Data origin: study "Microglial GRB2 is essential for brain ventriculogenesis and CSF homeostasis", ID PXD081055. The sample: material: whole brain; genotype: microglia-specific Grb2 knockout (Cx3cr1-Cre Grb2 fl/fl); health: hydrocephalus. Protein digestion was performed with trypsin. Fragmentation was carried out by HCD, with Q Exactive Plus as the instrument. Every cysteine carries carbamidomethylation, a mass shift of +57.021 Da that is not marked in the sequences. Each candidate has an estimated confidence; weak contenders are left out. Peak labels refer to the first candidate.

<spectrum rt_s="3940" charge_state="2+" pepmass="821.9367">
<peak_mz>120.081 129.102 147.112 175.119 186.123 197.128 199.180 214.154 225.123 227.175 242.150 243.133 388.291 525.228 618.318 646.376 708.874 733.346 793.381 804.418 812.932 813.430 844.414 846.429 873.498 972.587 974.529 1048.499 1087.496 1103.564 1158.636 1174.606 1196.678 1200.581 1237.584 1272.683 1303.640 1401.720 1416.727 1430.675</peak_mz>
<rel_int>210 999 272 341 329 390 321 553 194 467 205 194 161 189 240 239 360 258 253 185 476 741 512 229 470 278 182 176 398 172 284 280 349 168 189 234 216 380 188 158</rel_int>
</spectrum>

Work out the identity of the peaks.
y1 +K at 147.112; y3 +LK at 388.291; y5 +EE at 646.376; y7 +NI at 873.498; y10 +GEV at 1158.636; y11 +N at 1272.683; y12 +E at 1401.720; b2 +QL at 242.150; y1-H2O at 129.102; b2-NH3 at 225.123; b5-NH3 at 525.228; a2 at 214.154; parent-H2O 2+ at 812.932; parent-H2O 2+ 13C at 813.430

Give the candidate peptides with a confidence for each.
QLENGEVNIEELKK (secure, 99%)